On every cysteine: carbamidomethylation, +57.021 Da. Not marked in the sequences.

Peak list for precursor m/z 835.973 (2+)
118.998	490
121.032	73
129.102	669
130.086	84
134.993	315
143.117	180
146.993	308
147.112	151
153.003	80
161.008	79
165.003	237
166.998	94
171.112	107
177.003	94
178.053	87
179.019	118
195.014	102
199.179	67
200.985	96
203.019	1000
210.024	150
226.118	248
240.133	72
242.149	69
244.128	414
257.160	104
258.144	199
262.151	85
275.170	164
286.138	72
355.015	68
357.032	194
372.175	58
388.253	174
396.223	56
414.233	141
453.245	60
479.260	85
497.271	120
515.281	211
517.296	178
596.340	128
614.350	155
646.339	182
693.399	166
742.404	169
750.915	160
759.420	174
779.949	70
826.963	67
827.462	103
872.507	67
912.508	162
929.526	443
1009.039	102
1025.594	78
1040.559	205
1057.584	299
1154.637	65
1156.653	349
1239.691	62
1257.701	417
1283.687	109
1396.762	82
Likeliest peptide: GIDKTVQGLIEELQK
ID confidence: 99%
PTMs: none
Elemental formula: C73H127N19O25
Bond coverage: 13 of 14
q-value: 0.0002
Residues whose order the peaks leave open: G1-I2
Fragment annotation:
118.998	490 = unknown
121.032	73 = unknown
129.102	669 = y1-H2O
130.086	84 = y1-NH3
134.993	315 = unknown
143.117	180 = a2
146.993	308 = unknown
147.112	151 = y1
153.003	80 = unknown
161.008	79 = unknown
165.003	237 = unknown
166.998	94 = unknown
171.112	107 = b2
177.003	94 = unknown
178.053	87 = unknown
179.019	118 = unknown
195.014	102 = unknown
199.179	67 = unknown
200.985	96 = unknown
203.019	1000 = unknown
210.024	150 = unknown
226.118	248 = unknown
240.133	72 = unknown
242.149	69 = LQ internal
244.128	414 = DK internal
257.160	104 = y2-H2O
258.144	199 = a3
262.151	85 = unknown
275.170	164 = y2
286.138	72 = b3
355.015	68 = unknown
357.032	194 = unknown
372.175	58 = IEE internal
388.253	174 = y3
396.223	56 = b4-H2O
414.233	141 = b4
453.245	60 = unknown
479.260	85 = unknown
497.271	120 = b5-H2O
515.281	211 = b5
517.296	178 = y4
596.340	128 = b6-H2O
614.350	155 = b6
646.339	182 = y5
693.399	166 = y12 2+
742.404	169 = b7
750.915	160 = y13 2+
759.420	174 = y6
779.949	70 = unknown
826.963	67 = p-H2O 2+
827.462	103 = p-H2O 2+ iso1
872.507	67 = y7
912.508	162 = b9
929.526	443 = y8
1009.039	102 = unknown
1025.594	78 = b10
1040.559	205 = y9-NH3
1057.584	299 = y9
1154.637	65 = b11
1156.653	349 = y10
1239.691	62 = y11-H2O
1257.701	417 = y11
1283.687	109 = b12
1396.762	82 = b13

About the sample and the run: Organism of origin: Arabidopsis thaliana. Proteins were digested with trypsin. Source instrument: Q Exactive.